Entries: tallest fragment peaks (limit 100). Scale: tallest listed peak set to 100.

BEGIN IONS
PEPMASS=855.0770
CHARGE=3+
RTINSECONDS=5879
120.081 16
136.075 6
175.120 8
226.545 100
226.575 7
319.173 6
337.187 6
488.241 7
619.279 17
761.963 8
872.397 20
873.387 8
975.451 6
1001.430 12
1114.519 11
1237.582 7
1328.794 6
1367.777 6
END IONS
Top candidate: C(+57.02)TIKNETQFDVLLEGSFFDSGR
Estimated confidence: 90%
Also possible: nothing close
Modifications: carbamidomethylation on C1 | Mass error: +1.2 ppm | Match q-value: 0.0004
Interpreted peaks: 175.120 = y1, 319.173 = y3, 872.397 = y8, 1001.430 = y9, 1114.519 = y10, 975.451 = b8, 488.241 = b8^2, 619.279 = b10^2, 120.081 = F immonium

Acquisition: The sample derives from Fomitopsis pinicola. The digestion used trypsin. Acquired on Orbitrap Exploris 480.